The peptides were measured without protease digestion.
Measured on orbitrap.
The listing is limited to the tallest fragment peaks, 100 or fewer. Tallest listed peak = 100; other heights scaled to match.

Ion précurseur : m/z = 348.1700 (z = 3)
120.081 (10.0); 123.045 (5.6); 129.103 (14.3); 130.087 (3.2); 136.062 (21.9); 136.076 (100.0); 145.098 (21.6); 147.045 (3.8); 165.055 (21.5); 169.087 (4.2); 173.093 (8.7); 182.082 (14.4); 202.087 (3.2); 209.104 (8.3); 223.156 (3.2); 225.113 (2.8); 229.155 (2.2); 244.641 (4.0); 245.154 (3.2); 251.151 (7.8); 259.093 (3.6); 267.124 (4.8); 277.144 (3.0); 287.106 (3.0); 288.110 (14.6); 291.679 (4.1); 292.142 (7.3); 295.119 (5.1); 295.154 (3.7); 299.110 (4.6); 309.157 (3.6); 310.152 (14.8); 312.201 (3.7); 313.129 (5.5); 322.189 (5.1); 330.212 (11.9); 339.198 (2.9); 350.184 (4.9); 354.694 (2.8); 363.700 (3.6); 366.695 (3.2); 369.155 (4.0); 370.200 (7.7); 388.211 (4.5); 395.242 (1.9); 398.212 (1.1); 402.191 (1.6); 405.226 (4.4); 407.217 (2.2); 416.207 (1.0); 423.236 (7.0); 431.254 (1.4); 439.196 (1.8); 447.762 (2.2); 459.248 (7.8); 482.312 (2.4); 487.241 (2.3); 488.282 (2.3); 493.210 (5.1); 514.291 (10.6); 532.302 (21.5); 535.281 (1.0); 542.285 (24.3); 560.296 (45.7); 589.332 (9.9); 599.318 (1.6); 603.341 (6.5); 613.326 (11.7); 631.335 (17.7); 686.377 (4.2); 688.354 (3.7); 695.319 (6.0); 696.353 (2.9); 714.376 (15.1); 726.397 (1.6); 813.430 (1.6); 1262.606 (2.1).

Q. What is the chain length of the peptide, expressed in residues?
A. It contains 9 residues.

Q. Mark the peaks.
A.
immonium Y 136.076
a2 145.098
b2 173.093
y1 182.082
AH internal 209.104
HI-CO internal 223.156
HI internal 251.151
b3-H2O 292.142
b3 310.152
AHI internal 322.189
b7++ 366.695
HIH internal 388.211
a4 395.242
b4-H2O 405.226
b4 423.236
HATE internal 439.196
AHIH internal 459.248
a5 532.302
b5-H2O 542.285
b5 560.296
a6 603.341
b6-H2O 613.326
b6 631.335
b7-H2O 714.376

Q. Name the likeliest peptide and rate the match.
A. TAHIHATEY - 0.99

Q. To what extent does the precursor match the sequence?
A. +0.2 ppm, based on a calculated m/z of 348.1699.

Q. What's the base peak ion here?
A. Peak at m/z 136.076, assigned immonium Y: the immonium ion of tyrosine.

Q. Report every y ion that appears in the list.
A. y1.

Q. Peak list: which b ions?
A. b2, b3, b4, b5, b6 and b7.